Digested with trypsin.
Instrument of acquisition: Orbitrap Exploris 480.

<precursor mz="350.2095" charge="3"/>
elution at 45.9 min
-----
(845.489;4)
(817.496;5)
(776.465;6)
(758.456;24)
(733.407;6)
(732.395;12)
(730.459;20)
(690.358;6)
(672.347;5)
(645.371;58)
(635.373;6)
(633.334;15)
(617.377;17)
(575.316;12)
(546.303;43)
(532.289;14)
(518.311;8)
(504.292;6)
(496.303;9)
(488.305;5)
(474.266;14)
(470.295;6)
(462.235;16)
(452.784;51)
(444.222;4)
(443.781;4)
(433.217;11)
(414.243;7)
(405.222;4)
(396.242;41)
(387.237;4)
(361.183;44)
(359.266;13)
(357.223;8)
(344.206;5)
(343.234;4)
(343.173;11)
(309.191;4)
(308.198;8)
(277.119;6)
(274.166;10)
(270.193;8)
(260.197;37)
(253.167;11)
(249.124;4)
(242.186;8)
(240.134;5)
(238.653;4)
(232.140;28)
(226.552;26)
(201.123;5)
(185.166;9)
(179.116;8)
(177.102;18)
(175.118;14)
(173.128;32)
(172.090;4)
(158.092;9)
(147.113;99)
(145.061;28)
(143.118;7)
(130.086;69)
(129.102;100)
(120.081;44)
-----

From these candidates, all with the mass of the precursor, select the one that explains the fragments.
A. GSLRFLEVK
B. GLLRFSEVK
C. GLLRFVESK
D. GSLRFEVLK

D

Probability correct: 99%
Labelled peaks:
ion	m/z
y1-H2O	129.102
y1	147.113
y1-NH3	130.086
y7^2	452.784
immonium F	120.081
internal LRFE	546.303
y6^2	396.242
y2	260.197
internal SL-CO	173.128
b2	145.061
internal RFEV	532.289
y3	359.266
internal RFE	433.217
y8^2	496.303
internal LR	270.193
y2-H2O	242.186
internal SLR	357.223
b4	414.243
b6	690.358
y4-H2O	470.295
internal SLRF	504.292
internal FE	277.119
y5	635.373
internal SL	201.123
b6-H2O	672.347
b3-H2O	240.134
y4	488.305
precursor-H2O^3	344.206
y7-H2O^2	443.781
internal FE-CO	249.124
y6-H2O^2	387.237
Another precursor seems to contribute: GFKEILEGR (3+, m/z 350.20): y1 175.118, y2 232.140, y3 361.183, b4 462.235, y4 474.266, b5 575.316